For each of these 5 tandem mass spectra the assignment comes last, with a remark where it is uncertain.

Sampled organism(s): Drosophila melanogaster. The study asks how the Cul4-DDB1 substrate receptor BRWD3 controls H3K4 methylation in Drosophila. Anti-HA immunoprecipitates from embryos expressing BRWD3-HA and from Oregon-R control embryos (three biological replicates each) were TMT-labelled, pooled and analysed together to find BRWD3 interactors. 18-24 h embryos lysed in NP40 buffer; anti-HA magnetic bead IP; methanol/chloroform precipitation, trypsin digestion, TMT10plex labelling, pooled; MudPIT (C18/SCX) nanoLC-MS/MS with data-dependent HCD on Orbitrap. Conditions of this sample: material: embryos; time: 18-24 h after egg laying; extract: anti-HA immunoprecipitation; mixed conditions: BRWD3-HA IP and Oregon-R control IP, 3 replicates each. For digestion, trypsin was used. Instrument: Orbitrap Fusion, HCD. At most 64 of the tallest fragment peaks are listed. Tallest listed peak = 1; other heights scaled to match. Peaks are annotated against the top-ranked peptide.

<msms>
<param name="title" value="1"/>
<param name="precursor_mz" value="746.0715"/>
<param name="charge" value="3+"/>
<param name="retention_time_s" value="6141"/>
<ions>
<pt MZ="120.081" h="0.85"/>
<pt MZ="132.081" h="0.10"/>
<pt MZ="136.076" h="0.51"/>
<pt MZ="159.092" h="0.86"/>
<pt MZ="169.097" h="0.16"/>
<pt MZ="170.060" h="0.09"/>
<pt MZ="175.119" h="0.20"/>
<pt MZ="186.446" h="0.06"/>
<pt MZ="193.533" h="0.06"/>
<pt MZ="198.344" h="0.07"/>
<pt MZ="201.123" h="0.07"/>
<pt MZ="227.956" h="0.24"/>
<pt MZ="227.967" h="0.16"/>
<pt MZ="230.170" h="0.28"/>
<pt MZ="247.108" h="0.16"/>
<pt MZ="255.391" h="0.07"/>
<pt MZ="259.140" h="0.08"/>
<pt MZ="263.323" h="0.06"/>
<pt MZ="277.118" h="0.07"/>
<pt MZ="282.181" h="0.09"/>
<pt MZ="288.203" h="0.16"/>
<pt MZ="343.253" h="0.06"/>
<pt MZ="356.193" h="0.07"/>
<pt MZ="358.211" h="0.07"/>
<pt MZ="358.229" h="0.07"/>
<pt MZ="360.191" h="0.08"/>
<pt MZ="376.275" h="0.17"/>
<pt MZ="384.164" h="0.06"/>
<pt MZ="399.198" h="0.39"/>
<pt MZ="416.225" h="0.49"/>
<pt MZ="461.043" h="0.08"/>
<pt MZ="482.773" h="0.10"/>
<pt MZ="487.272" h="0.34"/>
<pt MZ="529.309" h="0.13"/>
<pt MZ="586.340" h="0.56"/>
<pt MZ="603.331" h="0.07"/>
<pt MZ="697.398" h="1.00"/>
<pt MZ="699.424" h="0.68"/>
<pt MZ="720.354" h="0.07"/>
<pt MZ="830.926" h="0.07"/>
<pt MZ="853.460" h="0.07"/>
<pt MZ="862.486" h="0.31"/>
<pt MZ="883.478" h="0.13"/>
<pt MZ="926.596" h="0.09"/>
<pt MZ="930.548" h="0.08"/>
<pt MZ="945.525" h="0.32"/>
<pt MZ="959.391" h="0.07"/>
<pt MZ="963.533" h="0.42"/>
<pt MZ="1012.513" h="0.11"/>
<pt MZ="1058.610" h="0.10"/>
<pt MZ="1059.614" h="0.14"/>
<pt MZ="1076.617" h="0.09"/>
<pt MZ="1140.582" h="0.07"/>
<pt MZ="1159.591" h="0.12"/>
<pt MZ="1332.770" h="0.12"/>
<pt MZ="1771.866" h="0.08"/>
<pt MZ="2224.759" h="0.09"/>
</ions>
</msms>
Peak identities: 175.12 [y1]; 416.23 [y4]; 529.31 [y5]; 697.40 [y7]; 883.48 [y8]; 1012.51 [y9]; 1159.59 [y10]; 358.23 [b1]; 487.27 [b2]; 586.34 [b3]; 699.42 [b4]; 862.49 [b5]; 963.53 [b6]; 1076.62 [b7]; 399.20 [y4-17]; 945.53 [b6-18]; 1058.61 [b7-18]; 169.10 [int PA]; 277.12 [int FE]; 282.18 [int PAL]; 120.08 [Imm-F]; 136.08 [Imm-Y]; 159.09 [Imm-W]; 230.17 [tag ion]; 1059.61 [b7-18 13C]
Candidates, best first:
- (+229.16)-QEVLYTIFEWPALPGSR via the M+1 peak (0.99)

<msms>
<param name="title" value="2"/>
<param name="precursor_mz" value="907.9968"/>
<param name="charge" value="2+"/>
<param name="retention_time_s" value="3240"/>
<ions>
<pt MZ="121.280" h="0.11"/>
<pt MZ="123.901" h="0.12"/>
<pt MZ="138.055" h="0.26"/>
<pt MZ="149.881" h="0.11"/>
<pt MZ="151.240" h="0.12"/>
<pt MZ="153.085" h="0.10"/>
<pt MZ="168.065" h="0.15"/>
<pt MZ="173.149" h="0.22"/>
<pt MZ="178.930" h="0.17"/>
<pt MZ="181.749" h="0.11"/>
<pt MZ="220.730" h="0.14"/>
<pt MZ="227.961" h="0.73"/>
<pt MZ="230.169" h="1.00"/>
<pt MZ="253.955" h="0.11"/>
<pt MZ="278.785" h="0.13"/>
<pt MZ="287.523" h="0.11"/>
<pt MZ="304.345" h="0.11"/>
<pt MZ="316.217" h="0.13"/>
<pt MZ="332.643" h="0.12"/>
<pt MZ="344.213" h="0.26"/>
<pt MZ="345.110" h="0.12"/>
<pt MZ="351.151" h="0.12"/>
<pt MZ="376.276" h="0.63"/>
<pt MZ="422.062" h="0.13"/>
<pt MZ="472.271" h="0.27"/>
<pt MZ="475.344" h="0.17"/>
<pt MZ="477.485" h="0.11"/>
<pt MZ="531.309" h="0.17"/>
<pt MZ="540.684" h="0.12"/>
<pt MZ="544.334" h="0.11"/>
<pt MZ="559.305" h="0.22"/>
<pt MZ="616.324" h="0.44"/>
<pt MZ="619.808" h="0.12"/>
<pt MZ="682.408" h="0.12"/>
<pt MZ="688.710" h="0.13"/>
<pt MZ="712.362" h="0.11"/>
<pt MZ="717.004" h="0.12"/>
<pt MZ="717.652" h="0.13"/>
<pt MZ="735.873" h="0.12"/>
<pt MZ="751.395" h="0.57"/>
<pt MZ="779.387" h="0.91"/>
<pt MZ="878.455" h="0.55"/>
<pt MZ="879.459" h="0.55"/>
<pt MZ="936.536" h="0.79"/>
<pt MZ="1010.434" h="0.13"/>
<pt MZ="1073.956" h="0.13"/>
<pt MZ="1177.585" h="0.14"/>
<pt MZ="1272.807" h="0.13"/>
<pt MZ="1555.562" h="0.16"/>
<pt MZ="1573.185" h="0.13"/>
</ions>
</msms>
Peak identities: 376.28 [y1]; 475.34 [y2]; 936.54 [y6]; 344.21 [b1]; 472.27 [b2]; 559.31 [b3]; 616.32 [b4]; 779.39 [b5]; 878.46 [b6]; 316.22 [a1]; 531.31 [a3]; 751.40 [a5]; 230.17 [tag ion]; 879.46 [b6 13C]
Candidates, best first:
- (+229.16)-NQSGYVPSNYVK(+229.16) via the M+1 peak (0.99)

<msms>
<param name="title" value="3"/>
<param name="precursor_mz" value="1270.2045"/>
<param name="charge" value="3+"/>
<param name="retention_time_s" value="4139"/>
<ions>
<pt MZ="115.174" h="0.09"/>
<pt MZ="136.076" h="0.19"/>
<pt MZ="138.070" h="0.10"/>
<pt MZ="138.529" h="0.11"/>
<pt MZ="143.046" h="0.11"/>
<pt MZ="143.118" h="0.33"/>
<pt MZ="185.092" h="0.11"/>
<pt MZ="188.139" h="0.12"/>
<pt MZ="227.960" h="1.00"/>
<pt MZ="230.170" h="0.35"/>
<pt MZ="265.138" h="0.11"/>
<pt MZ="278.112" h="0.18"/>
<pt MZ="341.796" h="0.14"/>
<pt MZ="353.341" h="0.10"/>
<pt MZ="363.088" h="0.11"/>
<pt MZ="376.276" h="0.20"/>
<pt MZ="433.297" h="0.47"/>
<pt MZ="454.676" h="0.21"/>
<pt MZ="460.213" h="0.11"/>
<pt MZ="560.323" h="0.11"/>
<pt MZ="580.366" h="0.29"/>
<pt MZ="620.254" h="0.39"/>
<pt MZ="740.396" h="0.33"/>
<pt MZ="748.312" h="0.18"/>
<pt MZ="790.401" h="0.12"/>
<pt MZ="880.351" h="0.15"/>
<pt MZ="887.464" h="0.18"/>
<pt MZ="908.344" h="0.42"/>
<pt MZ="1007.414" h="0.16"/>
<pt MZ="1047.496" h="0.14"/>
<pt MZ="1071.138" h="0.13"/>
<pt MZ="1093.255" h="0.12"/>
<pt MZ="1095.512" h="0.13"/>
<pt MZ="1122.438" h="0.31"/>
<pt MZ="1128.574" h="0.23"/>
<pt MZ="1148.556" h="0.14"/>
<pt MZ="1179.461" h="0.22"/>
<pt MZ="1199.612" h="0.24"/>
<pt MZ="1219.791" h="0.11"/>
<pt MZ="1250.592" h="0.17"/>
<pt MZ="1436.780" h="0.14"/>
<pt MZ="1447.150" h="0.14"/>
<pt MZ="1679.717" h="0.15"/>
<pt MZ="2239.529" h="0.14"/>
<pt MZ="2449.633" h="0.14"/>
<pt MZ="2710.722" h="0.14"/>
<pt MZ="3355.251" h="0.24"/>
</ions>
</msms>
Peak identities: 376.28 [y1]; 433.30 [y2]; 580.37 [y3]; 740.40 [y4]; 887.46 [y5]; 1047.50 [y6]; 620.25 [b3]; 748.31 [b4]; 908.34 [b5]; 1007.41 [b6]; 1122.44 [b7]; 1179.46 [b8]; 880.35 [a5]; 136.08 [Imm-Y]; 230.17 [tag ion]
Candidates, best first:
- (+229.16)-DC(+57.02)DQC(+57.02)VDGTYNLQESNPDGC(+57.02)TTC(+57.02)FC(+57.02)FGK(+229.16) via the M+2 peak (0.85)

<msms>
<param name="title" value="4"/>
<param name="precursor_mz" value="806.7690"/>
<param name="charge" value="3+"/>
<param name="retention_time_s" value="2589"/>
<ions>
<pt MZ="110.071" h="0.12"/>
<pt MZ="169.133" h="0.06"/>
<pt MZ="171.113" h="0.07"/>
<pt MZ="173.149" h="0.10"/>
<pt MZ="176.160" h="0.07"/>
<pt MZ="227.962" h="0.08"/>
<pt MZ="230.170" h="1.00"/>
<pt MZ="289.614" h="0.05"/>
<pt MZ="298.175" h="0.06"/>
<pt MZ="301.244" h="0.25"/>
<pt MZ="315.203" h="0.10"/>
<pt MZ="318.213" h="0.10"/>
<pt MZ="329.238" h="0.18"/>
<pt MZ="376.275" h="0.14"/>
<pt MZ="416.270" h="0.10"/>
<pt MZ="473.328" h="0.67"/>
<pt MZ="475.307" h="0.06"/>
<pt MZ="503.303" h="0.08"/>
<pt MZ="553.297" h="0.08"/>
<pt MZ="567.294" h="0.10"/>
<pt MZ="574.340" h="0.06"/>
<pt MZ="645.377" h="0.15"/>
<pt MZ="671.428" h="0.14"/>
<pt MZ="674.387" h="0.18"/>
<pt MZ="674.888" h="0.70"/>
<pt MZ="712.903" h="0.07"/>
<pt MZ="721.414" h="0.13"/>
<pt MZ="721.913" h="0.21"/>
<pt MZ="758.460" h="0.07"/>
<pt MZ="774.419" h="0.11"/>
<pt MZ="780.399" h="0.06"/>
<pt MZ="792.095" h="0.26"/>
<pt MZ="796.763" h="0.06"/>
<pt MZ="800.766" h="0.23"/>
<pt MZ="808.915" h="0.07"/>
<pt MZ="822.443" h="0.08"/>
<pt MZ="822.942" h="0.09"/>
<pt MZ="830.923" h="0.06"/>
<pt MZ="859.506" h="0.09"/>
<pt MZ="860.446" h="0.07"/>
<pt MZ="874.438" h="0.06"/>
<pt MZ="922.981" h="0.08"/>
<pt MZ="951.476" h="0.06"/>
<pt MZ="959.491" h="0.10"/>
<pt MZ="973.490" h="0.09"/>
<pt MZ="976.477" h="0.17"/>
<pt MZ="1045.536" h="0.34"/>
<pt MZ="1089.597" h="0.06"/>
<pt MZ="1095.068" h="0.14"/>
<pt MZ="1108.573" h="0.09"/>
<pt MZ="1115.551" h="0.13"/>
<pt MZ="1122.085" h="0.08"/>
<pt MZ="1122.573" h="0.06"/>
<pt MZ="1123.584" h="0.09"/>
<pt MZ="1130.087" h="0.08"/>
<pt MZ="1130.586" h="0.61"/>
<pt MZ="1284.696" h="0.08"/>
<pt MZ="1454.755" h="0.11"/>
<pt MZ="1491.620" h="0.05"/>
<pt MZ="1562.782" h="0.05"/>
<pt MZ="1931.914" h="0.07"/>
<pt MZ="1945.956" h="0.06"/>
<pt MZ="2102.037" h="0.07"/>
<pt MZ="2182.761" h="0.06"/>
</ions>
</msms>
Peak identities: 376.28 [y1]; 473.33 [y2]; 671.43 [y4]; 758.46 [y5]; 859.51 [y6]; 1089.60 [y8]; 721.41 [y11(2+)]; 822.44 [y13(2+)]; 329.24 [b1]; 416.27 [b2]; 503.30 [b3]; 574.34 [b4]; 645.38 [b5]; 774.42 [b6]; 976.48 [b8]; 712.90 [y11-17(2+)]; 1115.55 [b9-17]; 301.24 [a1]; 475.31 [a3]; 800.77 [parent-17(3+)]; 298.18 [int PVT]; 230.17 [tag ion]; 721.91 [y11(2+) 13C]; 822.94 [y13(2+) 13C]
Candidates, best first:
- (+229.16)-VSSAAESDRPVTETSPTPK(+229.16) via the M+1 peak (0.85)

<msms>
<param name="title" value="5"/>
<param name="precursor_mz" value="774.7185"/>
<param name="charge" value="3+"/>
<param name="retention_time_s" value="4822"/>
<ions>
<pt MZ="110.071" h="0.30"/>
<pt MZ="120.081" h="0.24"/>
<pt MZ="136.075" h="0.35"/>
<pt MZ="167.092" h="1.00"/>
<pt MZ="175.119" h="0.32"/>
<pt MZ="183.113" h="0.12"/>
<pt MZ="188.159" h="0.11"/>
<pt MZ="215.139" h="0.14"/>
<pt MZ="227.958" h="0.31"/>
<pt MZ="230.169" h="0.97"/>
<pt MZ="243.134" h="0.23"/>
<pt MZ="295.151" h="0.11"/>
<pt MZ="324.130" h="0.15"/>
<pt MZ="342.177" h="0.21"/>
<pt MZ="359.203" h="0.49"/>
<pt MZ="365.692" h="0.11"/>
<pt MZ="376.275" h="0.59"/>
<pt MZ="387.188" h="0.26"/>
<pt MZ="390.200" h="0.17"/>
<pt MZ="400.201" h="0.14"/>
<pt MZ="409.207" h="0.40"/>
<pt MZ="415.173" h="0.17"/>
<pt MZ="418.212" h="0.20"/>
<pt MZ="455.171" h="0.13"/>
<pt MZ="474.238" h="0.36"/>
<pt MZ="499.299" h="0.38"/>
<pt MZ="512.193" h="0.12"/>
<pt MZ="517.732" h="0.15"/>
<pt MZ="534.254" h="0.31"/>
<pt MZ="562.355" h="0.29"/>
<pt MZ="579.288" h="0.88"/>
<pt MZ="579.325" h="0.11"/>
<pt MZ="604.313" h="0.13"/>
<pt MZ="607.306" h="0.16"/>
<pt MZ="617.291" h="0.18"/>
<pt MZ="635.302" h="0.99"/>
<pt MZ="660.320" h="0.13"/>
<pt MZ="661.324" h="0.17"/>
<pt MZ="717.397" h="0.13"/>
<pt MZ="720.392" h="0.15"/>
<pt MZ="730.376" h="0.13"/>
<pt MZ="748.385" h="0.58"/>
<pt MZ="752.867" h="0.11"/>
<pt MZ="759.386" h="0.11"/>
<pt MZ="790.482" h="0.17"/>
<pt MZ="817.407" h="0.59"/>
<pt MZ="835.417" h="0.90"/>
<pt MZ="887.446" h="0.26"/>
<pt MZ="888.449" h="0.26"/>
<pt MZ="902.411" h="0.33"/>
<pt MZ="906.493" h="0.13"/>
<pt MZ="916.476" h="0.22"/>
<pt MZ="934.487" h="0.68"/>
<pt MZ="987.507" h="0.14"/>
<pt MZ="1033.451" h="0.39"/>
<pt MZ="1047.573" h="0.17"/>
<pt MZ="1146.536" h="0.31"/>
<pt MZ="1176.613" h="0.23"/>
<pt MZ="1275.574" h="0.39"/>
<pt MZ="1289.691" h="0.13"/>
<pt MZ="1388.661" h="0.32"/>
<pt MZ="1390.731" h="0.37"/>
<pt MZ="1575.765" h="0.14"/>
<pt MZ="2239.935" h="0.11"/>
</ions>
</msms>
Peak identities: 175.12 [y1]; 359.20 [y3]; 579.29 [y5]; 387.19 [y6(2+)]; 902.41 [y7]; 1033.45 [y8]; 1146.54 [y9]; 1275.57 [y10]; 1388.66 [y11]; 390.20 [b1]; 534.25 [b3]; 635.30 [b4]; 748.39 [b5]; 835.42 [b6]; 934.49 [b7]; 1047.57 [b8]; 1176.61 [b9]; 1289.69 [b10]; 342.18 [y3-17]; 617.29 [b4-18]; 730.38 [b5-18]; 817.41 [b6-18]; 916.48 [b7-18]; 607.31 [a4]; 720.39 [a5]; 906.49 [a7]; 215.14 [int TI]; 243.13 [int LE]; 324.13 [int EH(+57.02)]; 415.17 [int H(+57.02)GY]; 455.17 [int MEH(+57.02)]; 512.19 [int MEH(+57.02)G]; 110.07 [Imm-H]; 136.08 [Imm-Y]; 230.17 [tag ion]
Candidates, best first:
- (+229.16)-C(+57.02)SGTISVLELMEH(+57.02)GYPSR (0.75)